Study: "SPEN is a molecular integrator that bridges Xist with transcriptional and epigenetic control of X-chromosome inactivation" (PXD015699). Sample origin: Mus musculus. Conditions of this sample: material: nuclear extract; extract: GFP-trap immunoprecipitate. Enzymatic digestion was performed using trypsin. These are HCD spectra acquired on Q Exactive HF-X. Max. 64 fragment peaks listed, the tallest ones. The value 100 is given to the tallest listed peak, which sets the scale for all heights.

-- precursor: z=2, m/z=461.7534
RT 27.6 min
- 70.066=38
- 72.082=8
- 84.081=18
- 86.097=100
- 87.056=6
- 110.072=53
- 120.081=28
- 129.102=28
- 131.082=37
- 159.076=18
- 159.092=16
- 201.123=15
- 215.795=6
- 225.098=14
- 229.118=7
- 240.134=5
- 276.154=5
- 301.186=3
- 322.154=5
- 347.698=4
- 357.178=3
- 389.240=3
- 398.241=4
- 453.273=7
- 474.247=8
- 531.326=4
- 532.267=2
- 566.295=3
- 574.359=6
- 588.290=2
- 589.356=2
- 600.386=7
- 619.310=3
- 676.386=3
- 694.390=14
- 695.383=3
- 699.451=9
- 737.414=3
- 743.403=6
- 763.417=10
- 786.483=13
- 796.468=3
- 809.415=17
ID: IDYDRIK (60%); or none of these (40%)
Measured neutral mass: 921.492 Da
What each peak is: [(84.081, "K-NH3 immonium"), (86.097, "L/I immonium"), (129.102, "y1-H2O"), (201.123, "a2"), (229.118, "b2"), (347.698, "y5^2"), (531.326, "y4"), (694.390, "y5"), (809.415, "y6")]